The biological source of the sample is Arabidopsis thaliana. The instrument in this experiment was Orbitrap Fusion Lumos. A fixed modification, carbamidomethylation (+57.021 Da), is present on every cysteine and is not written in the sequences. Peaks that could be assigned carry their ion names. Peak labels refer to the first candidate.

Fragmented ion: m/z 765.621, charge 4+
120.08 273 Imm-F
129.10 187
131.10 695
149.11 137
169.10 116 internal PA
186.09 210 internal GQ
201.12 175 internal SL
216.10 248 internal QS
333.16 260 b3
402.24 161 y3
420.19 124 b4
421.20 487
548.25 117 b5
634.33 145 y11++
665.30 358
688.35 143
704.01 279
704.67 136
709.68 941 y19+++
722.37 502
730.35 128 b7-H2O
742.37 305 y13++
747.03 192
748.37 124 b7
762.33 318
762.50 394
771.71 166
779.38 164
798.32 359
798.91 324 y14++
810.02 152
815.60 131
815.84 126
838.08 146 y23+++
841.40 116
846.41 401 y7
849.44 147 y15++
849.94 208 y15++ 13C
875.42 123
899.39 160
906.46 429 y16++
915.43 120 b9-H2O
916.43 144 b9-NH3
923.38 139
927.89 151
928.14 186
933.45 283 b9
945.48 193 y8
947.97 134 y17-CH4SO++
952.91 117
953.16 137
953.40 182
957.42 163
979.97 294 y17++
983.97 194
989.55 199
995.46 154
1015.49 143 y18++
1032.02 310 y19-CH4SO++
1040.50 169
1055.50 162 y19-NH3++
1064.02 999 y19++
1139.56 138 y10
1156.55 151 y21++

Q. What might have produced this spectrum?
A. FGQSQSLGQPAM[+15.9949]NTLTDKGHVSQNDLNR
Est. probability: 0.99

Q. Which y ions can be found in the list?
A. y3, y7, y8, y10, y11, y13, y14, y15, y16, y17, y18, y19, y21 and y23.

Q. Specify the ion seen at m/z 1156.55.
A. That's y21++ at m/z 1156.55, in other words the last 21 residues (GQPAMNTLTDKGHVSQNDLNR), charge 2+.